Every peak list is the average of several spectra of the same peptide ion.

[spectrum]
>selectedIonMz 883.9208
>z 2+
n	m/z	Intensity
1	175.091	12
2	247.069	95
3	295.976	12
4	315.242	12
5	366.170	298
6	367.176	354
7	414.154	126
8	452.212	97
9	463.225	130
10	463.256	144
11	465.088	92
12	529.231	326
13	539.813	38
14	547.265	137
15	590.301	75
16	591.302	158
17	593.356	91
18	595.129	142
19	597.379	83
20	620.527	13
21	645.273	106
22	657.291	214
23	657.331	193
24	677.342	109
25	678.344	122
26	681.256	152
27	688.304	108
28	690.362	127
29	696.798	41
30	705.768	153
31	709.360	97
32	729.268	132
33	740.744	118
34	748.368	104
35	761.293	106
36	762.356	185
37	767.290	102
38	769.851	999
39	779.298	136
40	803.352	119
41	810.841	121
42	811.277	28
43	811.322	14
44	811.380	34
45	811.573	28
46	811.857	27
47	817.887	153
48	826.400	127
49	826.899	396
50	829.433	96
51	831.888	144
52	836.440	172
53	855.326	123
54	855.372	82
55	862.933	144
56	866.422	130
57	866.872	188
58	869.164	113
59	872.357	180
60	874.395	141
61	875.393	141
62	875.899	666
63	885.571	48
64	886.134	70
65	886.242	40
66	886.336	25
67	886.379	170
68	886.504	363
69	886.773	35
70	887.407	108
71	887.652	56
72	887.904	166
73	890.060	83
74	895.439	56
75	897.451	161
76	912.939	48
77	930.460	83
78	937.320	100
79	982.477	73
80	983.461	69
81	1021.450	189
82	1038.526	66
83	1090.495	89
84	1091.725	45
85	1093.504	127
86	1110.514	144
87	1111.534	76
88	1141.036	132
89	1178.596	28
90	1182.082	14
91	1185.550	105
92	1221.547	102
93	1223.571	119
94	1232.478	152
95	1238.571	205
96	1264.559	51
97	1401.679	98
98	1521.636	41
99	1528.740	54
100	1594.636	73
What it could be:
- DLHYQQSFASGGTEVK (99%)
Modified residues: none
Explained intensity: 34%
Stretches of unproven order: G11-T13
Labelled peaks:
  366.170 b3
  529.231 b4
  547.265 y11-NH3++
  590.301 y6
  657.291 b5
  677.342 y7
  688.304 b13-NH3++
  696.798 b13++
  748.368 y8
  761.293 b14++
  769.851 y14++
  810.841 b15++
  817.887 y15-NH3++
  826.400 y15++
  855.372 b7-NH3
  872.357 b7
  875.393 precursor-NH3++
  895.439 y9
  982.477 y10
  1090.495 b9
  1093.504 y11-NH3
  1110.514 y11
  1111.534 y11 isotope
  1221.547 y12-NH3
  1238.571 y12
  1401.679 y13
  1521.636 b14

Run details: Taxon: Zea mays. Acquired with CID fragmentation.